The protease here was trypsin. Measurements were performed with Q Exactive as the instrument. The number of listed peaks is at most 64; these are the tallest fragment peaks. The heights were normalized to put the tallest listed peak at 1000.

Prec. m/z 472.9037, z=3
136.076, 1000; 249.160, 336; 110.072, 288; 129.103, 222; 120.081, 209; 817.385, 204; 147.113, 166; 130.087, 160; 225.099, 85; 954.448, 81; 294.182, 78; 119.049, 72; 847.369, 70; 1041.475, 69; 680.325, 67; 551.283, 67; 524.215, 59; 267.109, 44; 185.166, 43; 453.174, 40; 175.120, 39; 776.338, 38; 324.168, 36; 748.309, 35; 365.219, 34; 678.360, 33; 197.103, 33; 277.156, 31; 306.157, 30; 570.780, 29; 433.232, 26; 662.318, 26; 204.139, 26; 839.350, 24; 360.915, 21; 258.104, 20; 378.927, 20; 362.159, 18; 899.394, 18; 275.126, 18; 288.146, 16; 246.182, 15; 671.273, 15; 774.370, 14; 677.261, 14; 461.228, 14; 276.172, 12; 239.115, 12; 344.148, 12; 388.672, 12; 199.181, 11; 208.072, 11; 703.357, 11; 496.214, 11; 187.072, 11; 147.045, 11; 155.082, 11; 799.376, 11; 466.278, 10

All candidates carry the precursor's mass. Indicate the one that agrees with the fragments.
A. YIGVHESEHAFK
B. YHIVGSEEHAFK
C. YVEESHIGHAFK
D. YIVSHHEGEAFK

D (YIVSHHEGEAFK). Tally of matched b and y ions: 5 for A, 3 for B, 3 for C and 10 for D.

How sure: very strong, 99%
Peak assignments: 110.072 immonium H | 120.081 immonium F | 129.103 y1-H2O | 130.087 y1-NH3 | 136.076 immonium Y | 147.113 y1 | 187.072 internal EG | 197.103 internal SH-CO | 225.099 internal SH | 239.115 internal HE-CO | 249.160 a2 | 267.109 internal HE | 275.126 internal HH | 276.172 y2-H2O | 277.156 b2 | 294.182 y2 | 306.157 internal VSH-H2O | 324.168 internal VSH | 344.148 internal SHH-H2O | 362.159 internal SHH | 365.219 y3 | 453.174 internal HEGE | 461.228 internal VSHH | 551.283 y5 | 570.780 y10++ | 662.318 y6-H2O | 680.325 y6 | 799.376 y7-H2O | 817.385 y7 | 954.448 y8 | 1041.475 y9